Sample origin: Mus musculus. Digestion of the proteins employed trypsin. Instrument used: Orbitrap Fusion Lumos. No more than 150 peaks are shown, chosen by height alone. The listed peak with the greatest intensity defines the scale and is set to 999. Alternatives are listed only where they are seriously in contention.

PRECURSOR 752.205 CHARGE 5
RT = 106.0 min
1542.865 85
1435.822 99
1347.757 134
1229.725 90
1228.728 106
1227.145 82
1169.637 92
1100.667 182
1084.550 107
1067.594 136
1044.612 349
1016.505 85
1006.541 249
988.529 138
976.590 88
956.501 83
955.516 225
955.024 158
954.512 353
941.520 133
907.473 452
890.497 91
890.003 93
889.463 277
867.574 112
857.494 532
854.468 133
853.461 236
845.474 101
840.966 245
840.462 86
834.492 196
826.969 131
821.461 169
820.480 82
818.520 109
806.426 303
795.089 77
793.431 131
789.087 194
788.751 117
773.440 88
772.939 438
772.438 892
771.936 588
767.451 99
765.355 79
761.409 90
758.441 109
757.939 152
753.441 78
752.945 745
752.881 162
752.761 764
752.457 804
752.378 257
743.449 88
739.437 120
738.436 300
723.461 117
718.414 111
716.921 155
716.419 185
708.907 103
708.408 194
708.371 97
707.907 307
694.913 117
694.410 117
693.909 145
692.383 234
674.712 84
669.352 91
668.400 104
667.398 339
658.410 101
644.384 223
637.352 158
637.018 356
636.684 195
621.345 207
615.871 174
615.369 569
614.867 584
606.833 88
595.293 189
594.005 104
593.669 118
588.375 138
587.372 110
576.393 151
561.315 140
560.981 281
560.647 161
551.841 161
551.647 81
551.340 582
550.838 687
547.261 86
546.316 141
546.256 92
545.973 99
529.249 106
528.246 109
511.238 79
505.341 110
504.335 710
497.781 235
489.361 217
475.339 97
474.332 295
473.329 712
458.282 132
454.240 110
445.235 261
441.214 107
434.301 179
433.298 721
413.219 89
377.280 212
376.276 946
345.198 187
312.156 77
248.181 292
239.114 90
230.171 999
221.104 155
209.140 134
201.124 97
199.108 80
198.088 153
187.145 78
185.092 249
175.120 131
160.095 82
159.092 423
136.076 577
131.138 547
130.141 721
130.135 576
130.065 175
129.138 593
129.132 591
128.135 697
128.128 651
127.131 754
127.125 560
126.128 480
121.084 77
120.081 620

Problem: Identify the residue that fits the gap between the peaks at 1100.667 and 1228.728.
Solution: The separation is 128.061, consistent with glutamine (Q) at residue mass 128.059.

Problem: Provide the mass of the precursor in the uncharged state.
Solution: The value is 3755.989 Da, the product of (m/z − 1.00728) and 5.

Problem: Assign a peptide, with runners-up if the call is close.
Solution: [TMT6plex]-YRPLILDQWQHVELSDGTAHTITDAYAGK[TMT6plex]
Probability: 99%
Other possibilities: none found

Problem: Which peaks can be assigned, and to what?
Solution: 376.276 -> y1+, 433.298 -> y2+, 504.335 -> y3+, 667.398 -> y4+, 738.436 -> y5+, 853.461 -> y6+, 954.512 -> y7+, 1067.594 -> y8+, 1100.667 -> b7+, 550.838 -> b7++, 1228.728 -> b8+, 614.867 -> b8++, 707.907 -> b9++, 1542.865 -> b10+, 771.936 -> b10++, 840.462 -> b11++, 560.647 -> b11+++, 890.003 -> b12++, 593.669 -> b12+++, 636.684 -> b13+++, 136.076 -> Y immonium, 159.092 -> W immonium, 230.171 -> cleaved tag, 126.128 -> tag reporter, 127.125 -> tag reporter, 127.131 -> tag reporter, 128.128 -> tag reporter, 128.135 -> tag reporter, 129.132 -> tag reporter, 129.138 -> tag reporter, 130.135 -> tag reporter, 130.141 -> tag reporter, 131.138 -> tag reporter, 160.095 -> W immonium M+1, 377.280 -> y1+ M+1, 434.301 -> y2+ M+1, 505.341 -> y3+ M+1, 551.340 -> b7++ M+1, 551.841 -> b7++ M+2, 560.981 -> b11+++ M+1, 561.315 -> b11+++ M+2, 594.005 -> b12+++ M+1, 615.369 -> b8++ M+1, 615.871 -> b8++ M+2, 637.018 -> b13+++ M+1, 637.352 -> b13+++ M+2, 668.400 -> y4+ M+1, 708.408 -> b9++ M+1, 708.907 -> b9++ M+2, 739.437 -> y5+ M+1, 772.438 -> b10++ M+1, 772.939 -> b10++ M+2, 773.440 -> b10++ M+3, 854.468 -> y6+ M+1, 890.497 -> b12++ M+1, 955.516 -> y7+ M+1, 1229.725 -> b8+ M+1

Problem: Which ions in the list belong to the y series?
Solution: y1, y2, y3, y4, y5, y6, y7 and y8.

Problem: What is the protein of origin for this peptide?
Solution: Ciliary neurotrophic factor receptor subunit alpha (Cntfr, O88507), residues 246 to 274.

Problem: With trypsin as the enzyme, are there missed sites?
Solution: None were missed.